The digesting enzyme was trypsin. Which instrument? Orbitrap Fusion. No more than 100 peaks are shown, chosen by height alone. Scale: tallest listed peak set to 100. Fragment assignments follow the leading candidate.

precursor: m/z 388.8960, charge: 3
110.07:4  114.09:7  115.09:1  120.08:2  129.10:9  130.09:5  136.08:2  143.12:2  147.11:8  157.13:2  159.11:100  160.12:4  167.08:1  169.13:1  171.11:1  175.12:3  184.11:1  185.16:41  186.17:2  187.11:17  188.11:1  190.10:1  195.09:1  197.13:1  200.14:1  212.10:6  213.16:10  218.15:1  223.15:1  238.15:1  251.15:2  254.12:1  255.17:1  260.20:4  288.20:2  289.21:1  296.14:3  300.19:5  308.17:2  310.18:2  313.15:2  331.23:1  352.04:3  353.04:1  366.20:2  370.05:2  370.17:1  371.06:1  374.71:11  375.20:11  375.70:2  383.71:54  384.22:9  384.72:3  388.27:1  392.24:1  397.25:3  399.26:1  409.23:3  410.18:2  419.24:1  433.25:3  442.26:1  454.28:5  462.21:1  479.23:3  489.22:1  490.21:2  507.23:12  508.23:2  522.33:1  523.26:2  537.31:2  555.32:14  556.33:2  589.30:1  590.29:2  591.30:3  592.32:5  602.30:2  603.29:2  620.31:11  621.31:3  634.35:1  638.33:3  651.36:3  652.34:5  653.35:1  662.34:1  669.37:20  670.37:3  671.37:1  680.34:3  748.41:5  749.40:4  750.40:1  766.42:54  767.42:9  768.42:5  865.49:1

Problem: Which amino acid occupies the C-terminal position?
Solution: K (lysine).

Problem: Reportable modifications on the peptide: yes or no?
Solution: The answer is no.

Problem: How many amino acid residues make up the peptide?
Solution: Residues: 11.

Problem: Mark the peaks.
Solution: 147.11 y1 +K; 260.20 y2 +L; 397.25 y3 +H; 454.28 y4 +G; 555.32 y5 +T; 669.37 y6 +N; 766.42 y7 +P; 383.71 y7(2+); 865.49 y8 +V; 433.25 y8(2+); 187.11 b2 +SV; 300.19 b3 +I; 399.26 b4 +V; 129.10 y1-18; 130.09 y1-17; 537.31 y5-18; 651.36 y6-18; 652.34 y6-17; 748.41 y7-18; 749.40 y7-17; 374.71 y7-18(2+); 375.20 y7-17(2+); 159.11 a2; 169.13 int VP-28; 184.11 int PN-28; 185.16 int VI-28; 195.09 int GH; 197.13 int VP; 212.10 int PN; 213.16 int VI; 223.15 int HL-28; 251.15 int HL; 296.14 int TGH; 308.17 int GHL; 313.15 int PNT; 370.17 int PNTG; 410.18 int NTGH; 507.23 int PNTGH; 620.31 int PNTGHL; 110.07 imm(H); 160.12 a2+i; 186.17 int VI-28+i; 188.11 b2+i; 375.70 y7-17(2+)+i; 384.22 y7(2+)+i; 384.72 y7(2+)+2i; 508.23 int PNTGH+i; 556.33 y5+i; 621.31 int PNTGHL+i; 653.35 y6-17+i; 670.37 y6+i; 671.37 y6+2i; 750.40 y7-17+i; 767.42 y7+i; 768.42 y7+2i

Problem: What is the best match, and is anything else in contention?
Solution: SVIVPNTGHLK, 0.99

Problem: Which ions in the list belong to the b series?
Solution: b2, b3 and b4.

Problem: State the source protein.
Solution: UPF0597 protein CLOSTASPAR_03918 (CLOSTASPAR_03918, C0D3S7, [Clostridium] asparagiforme), residues 65 to 75.

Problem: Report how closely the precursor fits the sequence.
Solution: From the calculated m/z, 388.8960, an error of -0.1 ppm follows.